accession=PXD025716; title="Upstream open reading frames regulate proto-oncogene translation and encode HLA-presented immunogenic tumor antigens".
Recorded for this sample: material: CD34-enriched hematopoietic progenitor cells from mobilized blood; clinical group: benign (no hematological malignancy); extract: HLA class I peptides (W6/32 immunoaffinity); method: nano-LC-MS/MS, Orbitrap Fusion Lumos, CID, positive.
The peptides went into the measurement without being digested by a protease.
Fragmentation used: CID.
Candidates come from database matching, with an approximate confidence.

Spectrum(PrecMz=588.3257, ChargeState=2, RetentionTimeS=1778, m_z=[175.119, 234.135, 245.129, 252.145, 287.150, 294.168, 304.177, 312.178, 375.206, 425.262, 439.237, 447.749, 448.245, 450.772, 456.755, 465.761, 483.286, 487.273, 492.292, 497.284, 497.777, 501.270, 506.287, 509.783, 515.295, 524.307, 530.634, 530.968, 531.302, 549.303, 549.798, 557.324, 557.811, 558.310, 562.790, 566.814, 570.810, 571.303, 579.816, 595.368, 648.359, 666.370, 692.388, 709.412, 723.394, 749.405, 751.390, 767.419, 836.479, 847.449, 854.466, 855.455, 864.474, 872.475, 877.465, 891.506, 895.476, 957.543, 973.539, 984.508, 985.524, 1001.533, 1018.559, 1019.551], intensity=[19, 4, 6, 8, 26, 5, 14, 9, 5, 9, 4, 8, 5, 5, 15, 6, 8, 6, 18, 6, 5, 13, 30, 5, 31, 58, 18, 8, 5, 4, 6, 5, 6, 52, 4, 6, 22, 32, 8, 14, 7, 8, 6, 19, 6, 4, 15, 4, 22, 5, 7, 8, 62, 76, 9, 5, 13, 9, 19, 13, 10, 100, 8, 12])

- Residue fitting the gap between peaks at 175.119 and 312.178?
  Taking the difference yields 137.059, in agreement with histidine (H), residue mass 137.059.

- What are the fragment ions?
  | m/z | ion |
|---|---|
| 175.119 | y1 |
| 312.178 | y2 |
| 425.262 | y3 |
| 595.368 | y5 |
| 709.412 | y6 |
| 872.475 | y7 |
| 304.177 | b2 |
| 751.390 | b6 |
| 864.474 | b7 |
| 1001.533 | b8 |
| 501.270 | b8^2 |
| 294.168 | y2-H2O |
| 692.388 | y6-NH3 |
| 855.455 | y7-NH3 |
| 287.150 | b2-NH3 |
| 847.449 | b7-NH3 |
| 984.508 | b8-NH3 |
| 723.394 | a6 |
| 836.479 | a7 |
| 973.539 | a8 |
| 579.816 | p-NH3^2 |

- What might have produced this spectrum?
  FRYNGLIHR
Posterior probability: 0.99

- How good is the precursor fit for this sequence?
  Since the calculated m/z is 588.3253, the error works out to +0.8 ppm.

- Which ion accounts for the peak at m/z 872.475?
  The identity of the m/z 872.475 peak is y7: the last 7 residues (YNGLIHR), charge 1+.

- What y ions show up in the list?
  y1, y2, y3, y5, y6 and y7.

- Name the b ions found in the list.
  b2, b6, b7 and b8.